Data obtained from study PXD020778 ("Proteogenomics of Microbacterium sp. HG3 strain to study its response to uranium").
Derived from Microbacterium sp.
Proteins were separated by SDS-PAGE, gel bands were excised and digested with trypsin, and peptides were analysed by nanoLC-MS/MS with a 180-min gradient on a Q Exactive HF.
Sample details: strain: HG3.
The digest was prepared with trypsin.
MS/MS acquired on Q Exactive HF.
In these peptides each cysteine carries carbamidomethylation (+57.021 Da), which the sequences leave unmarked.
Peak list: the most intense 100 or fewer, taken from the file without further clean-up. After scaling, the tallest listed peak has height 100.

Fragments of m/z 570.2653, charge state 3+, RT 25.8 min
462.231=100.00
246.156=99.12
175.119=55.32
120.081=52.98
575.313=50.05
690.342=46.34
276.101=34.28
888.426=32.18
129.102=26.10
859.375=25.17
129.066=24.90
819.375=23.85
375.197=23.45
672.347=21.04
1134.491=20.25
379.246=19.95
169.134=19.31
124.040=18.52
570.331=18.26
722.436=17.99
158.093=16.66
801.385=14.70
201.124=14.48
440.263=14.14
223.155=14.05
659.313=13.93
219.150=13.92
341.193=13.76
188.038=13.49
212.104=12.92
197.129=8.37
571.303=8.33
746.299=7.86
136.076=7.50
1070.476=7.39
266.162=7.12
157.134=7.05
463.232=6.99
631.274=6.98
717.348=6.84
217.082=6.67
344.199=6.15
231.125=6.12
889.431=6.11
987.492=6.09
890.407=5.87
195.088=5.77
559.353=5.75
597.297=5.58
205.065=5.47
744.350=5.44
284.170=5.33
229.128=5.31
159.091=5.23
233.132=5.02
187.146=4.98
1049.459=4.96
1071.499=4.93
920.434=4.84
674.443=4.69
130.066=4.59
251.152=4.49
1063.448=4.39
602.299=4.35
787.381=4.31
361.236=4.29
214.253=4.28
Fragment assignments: 462.231 is y4, 246.156 is y2, 175.119 is y1, 575.313 is y5, 690.342 is y6, 276.101 is b3, 129.066 is b2, 375.197 is y3, 158.093 is y1-NH3, 201.124 is internal LS, 212.104 is b3-CH4SO, 1070.476 is b10-CH4SO, 463.232 is y4 isotope, 717.348 is y12++, 217.082 is internal SE, 890.407 is b8, 205.065 is internal GM[Oxidation], 229.128 is y2-NH3, 920.434 is y8
Likeliest peptide: AGM[Oxidation]LDRETEDLSEAR (0.99)
Precursor error: +0.4 ppm
Explained intensity: 48%
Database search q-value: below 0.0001
Observed mass: 1707.774 Da
Likely interfering peptide: KHIPVFVSETMVGHK, charge 3, m/z 570.31; its peaks: 266.162 is b2, 284.170 is y2, 341.193 is y3, 379.246 is b3, 440.263 is y4, 571.303 is y5, 672.347 is y6, 722.436 is b6, 888.426 is y8, 987.492 is y9